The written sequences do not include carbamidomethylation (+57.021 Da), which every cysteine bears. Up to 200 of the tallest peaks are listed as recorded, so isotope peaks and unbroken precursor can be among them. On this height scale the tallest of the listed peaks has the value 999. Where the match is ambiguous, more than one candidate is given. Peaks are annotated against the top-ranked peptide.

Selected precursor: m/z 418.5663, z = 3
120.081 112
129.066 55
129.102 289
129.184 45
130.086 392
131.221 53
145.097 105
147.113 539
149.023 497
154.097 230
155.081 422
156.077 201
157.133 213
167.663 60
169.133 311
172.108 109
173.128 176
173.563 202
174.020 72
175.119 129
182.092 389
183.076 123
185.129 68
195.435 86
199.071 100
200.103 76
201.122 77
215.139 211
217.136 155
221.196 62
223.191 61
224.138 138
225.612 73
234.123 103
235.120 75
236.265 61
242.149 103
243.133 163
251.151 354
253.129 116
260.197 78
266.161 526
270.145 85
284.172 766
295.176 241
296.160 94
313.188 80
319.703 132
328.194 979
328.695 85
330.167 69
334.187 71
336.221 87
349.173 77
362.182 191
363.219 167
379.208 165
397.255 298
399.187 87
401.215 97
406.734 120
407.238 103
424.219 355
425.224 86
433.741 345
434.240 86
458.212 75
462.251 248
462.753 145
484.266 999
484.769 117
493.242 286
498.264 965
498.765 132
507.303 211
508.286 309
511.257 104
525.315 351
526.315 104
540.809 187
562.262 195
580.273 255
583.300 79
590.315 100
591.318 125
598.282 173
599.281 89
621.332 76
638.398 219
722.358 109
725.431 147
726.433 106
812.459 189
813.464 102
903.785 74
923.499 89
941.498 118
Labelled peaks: 147.113 -> y(1) +K, 284.172 -> y(2) +H, 397.255 -> y(3) +L, 525.315 -> y(4) +Q, 638.398 -> y(5) +L, 319.703 -> y(5)^2, 725.431 -> y(6) +S, 363.219 -> y(6)^2, 812.459 -> y(7) +S, 406.734 -> y(7)^2, 941.498 -> y(8) +E, 200.103 -> b(2) +QA, 313.188 -> b(3) +L, 129.102 -> y(1)-H2O, 130.086 -> y(1)-NH3, 266.161 -> y(2)-H2O, 507.303 -> y(4)-H2O, 508.286 -> y(4)-NH3, 923.499 -> y(8)-H2O, 462.251 -> y(8)-H2O^2, 182.092 -> b(2)-H2O, 183.076 -> b(2)-NH3, 295.176 -> b(3)-H2O, 296.160 -> b(3)-NH3, 424.219 -> b(4)-H2O, 511.257 -> b(5)-H2O, 598.282 -> b(6)-H2O, 172.108 -> a(2), 330.167 -> LES internal, 379.208 -> QLH internal, 407.238 -> y(7)^2 M+1, 425.224 -> b(4)-H2O M+1, 462.753 -> y(8)-H2O^2 M+1, 526.315 -> y(4) M+1, 599.281 -> b(6)-H2O M+1, 726.433 -> y(6) M+1, 813.464 -> y(7) M+1
Top candidate: QALESSLQLHK [99%]
PTMs: none
Precursor mass error: -0.4 ppm
Backbone bonds with an ion: 9 of 10
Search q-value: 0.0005

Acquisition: The digesting enzyme was trypsin. Instrument for these spectra: Orbitrap Fusion.